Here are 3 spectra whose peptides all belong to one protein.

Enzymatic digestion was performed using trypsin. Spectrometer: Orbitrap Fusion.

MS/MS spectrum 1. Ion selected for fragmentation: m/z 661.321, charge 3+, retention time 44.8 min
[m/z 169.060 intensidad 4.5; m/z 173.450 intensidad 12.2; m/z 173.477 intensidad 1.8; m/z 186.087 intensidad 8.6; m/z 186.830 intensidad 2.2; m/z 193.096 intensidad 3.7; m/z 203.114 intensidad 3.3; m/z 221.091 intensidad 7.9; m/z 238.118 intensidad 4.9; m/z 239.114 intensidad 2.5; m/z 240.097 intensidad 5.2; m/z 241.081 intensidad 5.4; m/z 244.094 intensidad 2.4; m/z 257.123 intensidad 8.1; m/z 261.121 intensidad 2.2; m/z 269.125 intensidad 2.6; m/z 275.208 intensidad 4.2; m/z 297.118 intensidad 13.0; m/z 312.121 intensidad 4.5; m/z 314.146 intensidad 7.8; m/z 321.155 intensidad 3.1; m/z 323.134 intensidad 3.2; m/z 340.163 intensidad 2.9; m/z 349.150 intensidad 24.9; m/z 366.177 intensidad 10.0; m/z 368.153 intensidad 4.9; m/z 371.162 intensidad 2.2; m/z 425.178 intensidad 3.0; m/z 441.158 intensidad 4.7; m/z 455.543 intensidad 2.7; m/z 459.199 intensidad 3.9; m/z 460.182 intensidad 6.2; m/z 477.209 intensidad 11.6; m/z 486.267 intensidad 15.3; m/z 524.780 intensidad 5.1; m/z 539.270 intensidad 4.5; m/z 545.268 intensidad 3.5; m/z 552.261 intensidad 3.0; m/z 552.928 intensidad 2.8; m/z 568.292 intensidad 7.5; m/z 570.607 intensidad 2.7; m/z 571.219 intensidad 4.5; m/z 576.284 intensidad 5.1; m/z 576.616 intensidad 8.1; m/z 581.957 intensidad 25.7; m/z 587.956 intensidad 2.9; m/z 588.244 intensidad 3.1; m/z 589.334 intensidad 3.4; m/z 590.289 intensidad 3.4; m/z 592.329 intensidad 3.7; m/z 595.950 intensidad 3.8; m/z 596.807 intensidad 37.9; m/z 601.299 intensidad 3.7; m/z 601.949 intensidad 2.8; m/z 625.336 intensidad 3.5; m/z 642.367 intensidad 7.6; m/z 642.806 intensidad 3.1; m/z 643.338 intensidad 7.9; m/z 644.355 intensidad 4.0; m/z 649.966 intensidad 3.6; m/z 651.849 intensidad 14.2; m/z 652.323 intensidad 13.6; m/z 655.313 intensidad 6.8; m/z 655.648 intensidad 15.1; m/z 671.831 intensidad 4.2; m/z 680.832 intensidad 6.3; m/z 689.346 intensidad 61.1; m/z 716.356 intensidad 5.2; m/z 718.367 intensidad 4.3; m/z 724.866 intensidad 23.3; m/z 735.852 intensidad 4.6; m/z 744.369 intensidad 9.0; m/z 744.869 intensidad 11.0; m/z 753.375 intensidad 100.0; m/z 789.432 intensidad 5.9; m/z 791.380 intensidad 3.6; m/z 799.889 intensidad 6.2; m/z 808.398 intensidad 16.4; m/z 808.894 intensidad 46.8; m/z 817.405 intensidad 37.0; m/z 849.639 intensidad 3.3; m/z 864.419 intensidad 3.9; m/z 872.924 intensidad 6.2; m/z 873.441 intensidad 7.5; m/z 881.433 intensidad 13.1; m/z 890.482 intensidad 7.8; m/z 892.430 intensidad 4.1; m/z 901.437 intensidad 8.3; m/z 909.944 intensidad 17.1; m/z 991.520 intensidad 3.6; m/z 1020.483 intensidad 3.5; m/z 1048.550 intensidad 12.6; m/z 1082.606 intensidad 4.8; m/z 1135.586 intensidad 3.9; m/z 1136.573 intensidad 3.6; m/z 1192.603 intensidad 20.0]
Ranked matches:
#1 YGQQGAGQGSGTTFRPGANK: very high
Identified fragments: y5 (486.267) | y6 (642.367) | y7 (789.432) | y8 (890.482) | y10 (1048.550) | y10²⁺ (524.780) | y11 (1135.586) | y11²⁺ (568.292) | y12 (1192.603) | y12²⁺ (596.807) | y14²⁺ (689.346) | y15²⁺ (724.866) | y16²⁺ (753.375) | y17²⁺ (817.405) | y18²⁺ (881.433) | y18³⁺ (587.956) | y19²⁺ (909.944) | b2 (221.091) | b3 (349.150) | b4 (477.209) | y6-NH3 (625.336) | y13-NH3²⁺ (652.323) | y14-NH3²⁺ (680.832) | y15-NH3²⁺ (716.356) | y16-H2O²⁺ (744.369) | y16-NH3²⁺ (744.869) | y17-H2O²⁺ (808.398) | y17-NH3²⁺ (808.894) | y18-NH3²⁺ (872.924) | y19-NH3²⁺ (901.437) | b4-H2O (459.199) | b4-NH3 (460.182) | b6-NH3 (588.244) | a2 (193.096) | a3 (321.155) | prec-H2O³⁺ (655.313) | prec-NH3³⁺ (655.648) | int. GQ (186.087) | int. QQ (257.123) | int. GQQ (314.146) | int. PGAN (340.163)

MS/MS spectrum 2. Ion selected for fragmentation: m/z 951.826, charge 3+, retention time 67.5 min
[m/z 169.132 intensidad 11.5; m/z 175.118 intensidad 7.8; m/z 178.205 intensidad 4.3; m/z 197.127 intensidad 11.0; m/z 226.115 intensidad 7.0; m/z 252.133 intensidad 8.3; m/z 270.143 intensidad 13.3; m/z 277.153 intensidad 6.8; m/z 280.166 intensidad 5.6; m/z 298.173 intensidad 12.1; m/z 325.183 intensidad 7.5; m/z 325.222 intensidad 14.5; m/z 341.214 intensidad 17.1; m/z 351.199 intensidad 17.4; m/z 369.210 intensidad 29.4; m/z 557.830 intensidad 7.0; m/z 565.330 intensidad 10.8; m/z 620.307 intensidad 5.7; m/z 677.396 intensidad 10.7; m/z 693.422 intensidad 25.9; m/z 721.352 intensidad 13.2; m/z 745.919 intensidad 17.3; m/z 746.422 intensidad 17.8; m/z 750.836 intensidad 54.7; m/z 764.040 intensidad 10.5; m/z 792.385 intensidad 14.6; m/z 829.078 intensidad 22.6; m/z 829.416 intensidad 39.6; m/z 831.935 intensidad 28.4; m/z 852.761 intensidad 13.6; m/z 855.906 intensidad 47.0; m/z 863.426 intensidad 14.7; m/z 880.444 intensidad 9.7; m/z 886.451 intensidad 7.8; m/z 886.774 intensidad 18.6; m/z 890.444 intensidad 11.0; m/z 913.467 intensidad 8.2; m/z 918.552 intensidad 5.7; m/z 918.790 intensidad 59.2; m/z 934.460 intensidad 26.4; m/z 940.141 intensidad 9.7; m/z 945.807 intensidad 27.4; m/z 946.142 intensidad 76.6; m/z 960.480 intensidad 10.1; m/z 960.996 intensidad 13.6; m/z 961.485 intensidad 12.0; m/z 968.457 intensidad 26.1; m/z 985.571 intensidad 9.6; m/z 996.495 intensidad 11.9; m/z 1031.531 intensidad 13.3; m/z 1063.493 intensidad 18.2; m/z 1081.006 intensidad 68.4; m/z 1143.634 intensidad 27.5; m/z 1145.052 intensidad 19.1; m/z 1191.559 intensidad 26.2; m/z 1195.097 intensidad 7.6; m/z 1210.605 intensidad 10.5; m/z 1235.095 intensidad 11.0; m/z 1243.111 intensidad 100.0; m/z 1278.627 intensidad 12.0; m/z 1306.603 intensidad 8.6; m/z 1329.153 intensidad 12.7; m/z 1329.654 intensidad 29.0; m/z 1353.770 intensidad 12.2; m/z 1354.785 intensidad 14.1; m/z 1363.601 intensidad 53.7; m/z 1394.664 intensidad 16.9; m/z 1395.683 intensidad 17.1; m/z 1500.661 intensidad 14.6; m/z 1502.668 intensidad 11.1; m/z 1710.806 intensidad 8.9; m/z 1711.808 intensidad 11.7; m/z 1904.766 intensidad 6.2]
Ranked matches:
#1 VPTAPVKPQPQPLHGDQEAAATANPYR: very high
Identified fragments: y1 (175.118) | y5 (620.307) | y6 (721.352) | y7 (792.385) | y8 (863.426) | y9 (934.460) | y10 (1063.493) | y11 (1191.559) | y12 (1306.603) | y13 (1363.601) | y14 (1500.661) | y14²⁺ (750.836) | y16 (1710.806) | y16²⁺ (855.906) | y18²⁺ (968.457) | y20²⁺ (1081.006) | y21²⁺ (1145.052) | y23²⁺ (1243.111) | y24²⁺ (1278.627) | y24³⁺ (852.761) | y25²⁺ (1329.153) | y26³⁺ (918.790) | b2 (197.127) | b3 (298.173) | b4 (369.210) | b6 (565.330) | b7 (693.422) | b11 (1143.634) | b13 (1353.770) | b13²⁺ (677.396) | b14²⁺ (745.919) | b16²⁺ (831.935) | b18²⁺ (960.480) | b20²⁺ (1031.531) | b3-H2O (280.166) | b4-H2O (351.199) | a2 (169.132) | a4 (341.214) | prec-H2O³⁺ (945.807) | prec-NH3³⁺ (946.142) | int. PQ (226.115) | int. PTA-H2O (252.133) | int. PTA (270.143) | int. PVK (325.222) | b14²⁺+i (746.422) | y25²⁺+i (1329.654) | b13+i (1354.785) | y16+i (1711.808)

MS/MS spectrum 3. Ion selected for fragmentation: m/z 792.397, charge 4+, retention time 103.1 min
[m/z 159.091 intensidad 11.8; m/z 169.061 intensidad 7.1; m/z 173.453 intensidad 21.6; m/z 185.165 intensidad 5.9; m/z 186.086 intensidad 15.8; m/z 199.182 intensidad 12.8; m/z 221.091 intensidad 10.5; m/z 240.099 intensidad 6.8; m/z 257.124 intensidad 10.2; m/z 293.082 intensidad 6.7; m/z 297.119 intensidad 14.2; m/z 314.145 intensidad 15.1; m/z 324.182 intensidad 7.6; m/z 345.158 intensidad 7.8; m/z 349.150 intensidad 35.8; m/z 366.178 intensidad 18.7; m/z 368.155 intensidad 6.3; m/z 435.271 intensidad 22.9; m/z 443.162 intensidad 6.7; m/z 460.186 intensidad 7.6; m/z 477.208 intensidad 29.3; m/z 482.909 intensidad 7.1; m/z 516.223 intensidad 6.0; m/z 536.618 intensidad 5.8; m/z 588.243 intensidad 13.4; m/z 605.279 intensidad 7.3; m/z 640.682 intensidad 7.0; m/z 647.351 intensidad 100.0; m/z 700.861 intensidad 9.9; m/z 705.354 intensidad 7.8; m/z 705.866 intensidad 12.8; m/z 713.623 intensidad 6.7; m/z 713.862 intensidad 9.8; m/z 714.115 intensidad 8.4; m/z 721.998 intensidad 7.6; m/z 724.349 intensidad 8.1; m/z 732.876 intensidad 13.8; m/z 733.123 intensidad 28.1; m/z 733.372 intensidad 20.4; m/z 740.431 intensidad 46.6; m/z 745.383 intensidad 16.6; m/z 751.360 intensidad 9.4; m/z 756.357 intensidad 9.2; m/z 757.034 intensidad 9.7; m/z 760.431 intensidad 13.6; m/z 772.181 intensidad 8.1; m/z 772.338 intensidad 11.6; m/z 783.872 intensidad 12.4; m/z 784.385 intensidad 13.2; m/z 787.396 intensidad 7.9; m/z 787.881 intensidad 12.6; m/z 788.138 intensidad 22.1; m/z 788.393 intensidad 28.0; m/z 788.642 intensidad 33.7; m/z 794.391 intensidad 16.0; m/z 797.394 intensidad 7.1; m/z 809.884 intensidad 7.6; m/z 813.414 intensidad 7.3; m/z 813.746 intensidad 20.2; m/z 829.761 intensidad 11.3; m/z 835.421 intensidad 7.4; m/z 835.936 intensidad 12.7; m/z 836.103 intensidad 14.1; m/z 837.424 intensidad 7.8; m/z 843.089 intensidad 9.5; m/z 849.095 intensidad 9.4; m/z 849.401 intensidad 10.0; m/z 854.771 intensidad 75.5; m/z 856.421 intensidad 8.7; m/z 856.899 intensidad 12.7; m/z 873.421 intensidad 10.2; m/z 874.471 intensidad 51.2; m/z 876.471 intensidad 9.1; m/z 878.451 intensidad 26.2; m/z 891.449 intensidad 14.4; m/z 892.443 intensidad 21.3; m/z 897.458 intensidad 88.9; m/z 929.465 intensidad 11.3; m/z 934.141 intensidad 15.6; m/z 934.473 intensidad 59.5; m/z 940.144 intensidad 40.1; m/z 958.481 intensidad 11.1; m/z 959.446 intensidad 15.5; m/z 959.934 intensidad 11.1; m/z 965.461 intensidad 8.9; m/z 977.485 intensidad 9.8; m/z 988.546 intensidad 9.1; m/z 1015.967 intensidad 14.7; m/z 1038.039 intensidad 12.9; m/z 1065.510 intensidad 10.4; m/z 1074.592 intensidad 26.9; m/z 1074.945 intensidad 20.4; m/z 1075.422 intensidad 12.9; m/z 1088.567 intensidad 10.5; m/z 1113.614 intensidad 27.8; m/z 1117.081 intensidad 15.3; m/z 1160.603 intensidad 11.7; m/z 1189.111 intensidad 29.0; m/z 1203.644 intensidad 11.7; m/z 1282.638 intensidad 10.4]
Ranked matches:
#1 YGQQGAGQGSGTTFRPGANKESINIPDFLR: very high
Identified fragments: y3 (435.271) | y5 (647.351) | y5²⁺ (324.182) | y6 (760.431) | y7 (874.471) | y9 (1074.592) | y10 (1203.644) | y15²⁺ (835.936) | y18²⁺ (1038.039) | y19²⁺ (1088.567) | y20²⁺ (1117.081) | y21²⁺ (1160.603) | y22²⁺ (1189.111) | y24³⁺ (854.771) | y25³⁺ (878.451) | y26³⁺ (897.458) | y27³⁺ (940.144) | y27⁴⁺ (705.354) | b2 (221.091) | b3 (349.150) | b4 (477.208) | b4-NH3 (460.186) | b5-H2O (516.223) | b6-NH3 (588.243) | b8-H2O (772.338) | prec-H2O⁴⁺ (787.881) | prec-NH3⁴⁺ (788.138) | int. GQ (186.086) | int. QQ (257.124) | int. GQQ (314.145) | prec-NH3⁴⁺+i (788.393) | prec-NH3⁴⁺+2i (788.642)

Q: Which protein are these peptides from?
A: Cell division protein FtsZ (ftsZ, C0D336, [Clostridium] asparagiforme).

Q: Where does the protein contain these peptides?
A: VPTAPVKPQPQPLHGDQEAAATANPYR (338-364), YGQQGAGQGSGTTFRPGANK (405-424), YGQQGAGQGSGTTFRPGANKESINIPDFLR (405-434).

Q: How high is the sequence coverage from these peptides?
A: Of 437 residues, they cover 57 (13%).